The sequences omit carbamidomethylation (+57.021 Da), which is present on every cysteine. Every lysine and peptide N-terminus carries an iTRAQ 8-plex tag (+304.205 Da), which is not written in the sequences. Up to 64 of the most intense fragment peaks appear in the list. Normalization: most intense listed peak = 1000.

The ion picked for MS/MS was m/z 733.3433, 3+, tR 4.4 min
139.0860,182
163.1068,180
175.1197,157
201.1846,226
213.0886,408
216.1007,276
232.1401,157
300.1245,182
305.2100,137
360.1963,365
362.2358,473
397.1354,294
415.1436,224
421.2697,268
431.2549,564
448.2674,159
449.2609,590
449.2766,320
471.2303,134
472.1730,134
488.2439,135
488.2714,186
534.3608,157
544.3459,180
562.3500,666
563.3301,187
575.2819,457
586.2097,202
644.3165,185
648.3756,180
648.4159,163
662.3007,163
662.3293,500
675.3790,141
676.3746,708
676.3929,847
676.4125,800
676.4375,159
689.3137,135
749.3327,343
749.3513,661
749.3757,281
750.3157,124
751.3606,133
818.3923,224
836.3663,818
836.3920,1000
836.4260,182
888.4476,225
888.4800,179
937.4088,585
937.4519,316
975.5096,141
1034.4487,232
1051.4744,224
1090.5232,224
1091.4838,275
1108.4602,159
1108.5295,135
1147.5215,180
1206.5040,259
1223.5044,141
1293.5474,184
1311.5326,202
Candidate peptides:
#1 GSINPDSDGNTSSSSQQGR (99%)
Modified residues: only the fixed ones | Chemical formula: C78[13C]7H140N29[15N]O38 | Matched intensity: 55% | Bond coverage: 16 of 18 | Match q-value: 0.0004
Marked peaks:
139.0860,182 "none"
163.1068,180 "none"
175.1197,157 "y1"
201.1846,226 "none"
213.0886,408 "int(PD)"
216.1007,276 "none"
232.1401,157 "y2"
300.1245,182 "none"
305.2100,137 "tag ion"
360.1963,365 "y3"
362.2358,473 "b1"
397.1354,294 "none"
415.1436,224 "int(PDSD)"
421.2697,268 "a2"
431.2549,564 "b2-H2O"
448.2674,159 "none"
449.2609,590 "b2"
449.2766,320 "none"
471.2303,134 "y4-NH3"
472.1730,134 "none"
488.2439,135 "none"
488.2714,186 "none"
534.3608,157 "a3"
544.3459,180 "b3-H2O"
562.3500,666 "b3"
563.3301,187 "none"
575.2819,457 "y5"
586.2097,202 "int(PDSDGN)"
644.3165,185 "y6-H2O"
648.3756,180 "none"
648.4159,163 "none"
662.3007,163 "none"
662.3293,500 "y6"
675.3790,141 "none"
676.3746,708 "none"
676.3929,847 "b4"
676.4125,800 "none"
676.4375,159 "none"
689.3137,135 "none"
749.3327,343 "none"
749.3513,661 "y7"
749.3757,281 "none"
750.3157,124 "none"
751.3606,133 "none"
818.3923,224 "none"
836.3663,818 "none"
836.3920,1000 "y8"
836.4260,182 "none"
888.4476,225 "none"
888.4800,179 "b6"
937.4088,585 "none"
937.4519,316 "y9"
975.5096,141 "b7"
1034.4487,232 "y10-NH3"
1051.4744,224 "y10"
1090.5232,224 "b8"
1091.4838,275 "y11-NH3"
1108.4602,159 "none"
1108.5295,135 "none"
1147.5215,180 "none"
1206.5040,259 "y12-NH3"
1223.5044,141 "y12"
1293.5474,184 "y13-NH3"
1311.5326,202 "none"

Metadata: Sample organism: Arachis hypogaea. Sample conditions: run type: fraction series; material: shell; extract: high-pH reversed-phase peptide fraction; itraq channels: mixed treatment conditions. For digestion, trypsin was used. Instrument for these spectra: TripleTOF 5600.